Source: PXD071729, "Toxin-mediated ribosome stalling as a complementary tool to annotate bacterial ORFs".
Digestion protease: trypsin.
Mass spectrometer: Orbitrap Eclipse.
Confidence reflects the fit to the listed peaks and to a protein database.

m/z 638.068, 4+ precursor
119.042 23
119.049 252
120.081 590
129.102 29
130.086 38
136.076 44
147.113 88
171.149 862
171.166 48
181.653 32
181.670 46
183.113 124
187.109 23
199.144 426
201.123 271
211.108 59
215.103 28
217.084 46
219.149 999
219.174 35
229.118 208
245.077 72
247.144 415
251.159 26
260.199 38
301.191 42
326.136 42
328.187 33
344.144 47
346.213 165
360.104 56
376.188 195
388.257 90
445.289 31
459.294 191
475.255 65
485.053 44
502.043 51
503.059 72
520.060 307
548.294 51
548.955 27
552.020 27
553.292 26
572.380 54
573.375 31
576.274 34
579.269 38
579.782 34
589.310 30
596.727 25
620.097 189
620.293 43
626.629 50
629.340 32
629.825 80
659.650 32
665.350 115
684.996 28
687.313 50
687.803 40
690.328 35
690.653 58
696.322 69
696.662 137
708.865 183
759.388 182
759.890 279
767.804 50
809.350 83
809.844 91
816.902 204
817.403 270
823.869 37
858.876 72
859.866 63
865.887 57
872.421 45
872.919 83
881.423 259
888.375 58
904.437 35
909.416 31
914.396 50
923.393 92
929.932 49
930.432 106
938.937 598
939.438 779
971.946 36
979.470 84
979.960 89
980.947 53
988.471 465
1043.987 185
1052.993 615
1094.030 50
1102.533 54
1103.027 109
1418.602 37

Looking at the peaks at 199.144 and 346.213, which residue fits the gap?
The gap comes to 147.069. The residue that fits is phenylalanine (F), residue mass 147.068.

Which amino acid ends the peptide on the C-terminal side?
Lysine, written K.

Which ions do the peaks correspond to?
147.113 y1 +K, 260.199 y2 +I, 388.257 y4 +GA, 459.294 y5 +A, 572.380 y6 +I, 548.294 y10++, 629.825 y11++ +Y, 665.350 y12++ +A, 708.865 y13++ +S, 759.388 y14++ +T, 816.902 y15++ +D, 881.423 y16++ +E, 938.937 y17++ +D, 988.471 y18++ +V, 1052.993 y19++ +E, 1102.533 y20++ +V, 817.403 y22+++ +VF, 199.144 b2 +VV, 346.213 b3 +F, 129.102 y1-H2O, 130.086 y1-NH3, 872.421 y16-H2O++, 872.919 y16-NH3++, 929.932 y17-H2O++, 930.432 y17-NH3++, 979.470 y18-H2O++, 979.960 y18-NH3++, 1043.987 y19-H2O++, 171.149 a2, 187.109 internal VD-CO, 201.123 internal VE-CO, 211.108 internal VE-H2O, 215.103 internal VD, 217.084 internal DT, 219.149 internal VF-CO, 229.118 internal VE, 245.077 internal DE, 247.144 internal VF, 326.136 internal EVD-H2O, 328.187 internal VEV, 344.144 internal EVD, 360.104 internal DED, 376.188 internal FVE, 475.255 internal VFVE, 120.081 immonium F, 136.076 immonium Y, 759.890 y14++ iso1, 939.438 y17++ iso1, 1103.027 y20++ iso1

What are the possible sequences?
VVFVEVDEDTSAYDRDHIAGAIK 99%

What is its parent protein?
Putative thiosulfate sulfurtransferase (cysA1, P9WHF9), residues 22 to 44.

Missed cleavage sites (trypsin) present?
The sequence shows 1: after R15.